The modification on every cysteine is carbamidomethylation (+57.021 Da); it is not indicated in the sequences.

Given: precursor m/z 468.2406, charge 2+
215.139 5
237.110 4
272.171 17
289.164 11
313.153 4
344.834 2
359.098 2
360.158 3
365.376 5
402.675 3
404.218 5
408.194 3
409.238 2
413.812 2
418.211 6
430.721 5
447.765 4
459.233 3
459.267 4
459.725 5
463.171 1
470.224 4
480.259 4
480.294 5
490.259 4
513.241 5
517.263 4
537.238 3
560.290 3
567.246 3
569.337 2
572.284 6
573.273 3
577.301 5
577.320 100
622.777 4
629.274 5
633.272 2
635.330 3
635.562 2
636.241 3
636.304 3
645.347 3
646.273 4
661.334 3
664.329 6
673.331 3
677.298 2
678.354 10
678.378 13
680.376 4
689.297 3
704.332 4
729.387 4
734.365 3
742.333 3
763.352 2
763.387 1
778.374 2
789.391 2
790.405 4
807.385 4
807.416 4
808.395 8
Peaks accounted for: 577.320 -> y_5, 272.171 -> y_2, 678.378 -> y_6, 289.164 -> y_5++, 459.725 -> prec-NH3++, 430.721 -> y_8-H2O++, 807.416 -> y_7, 480.259 -> y_4, 560.290 -> y_5-NH3, 459.233 -> prec-H2O++, 661.334 -> y_6-NH3, 409.238 -> y_3, 789.391 -> y_7-H2O
Peptide: GAETPAHPR (99%)
Modified residues: none | Elemental formula: C39H62N14O13 | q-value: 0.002 | Protein's organism: Caulobacter vibrioides | Precursor neutral mass: 934.467 Da

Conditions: The sample was taken from Caulobacter vibrioides NA1000. The sample: strain: NA1000; medium: PYE. The digest was prepared with trypsin. The instrument was timsTOF Pro.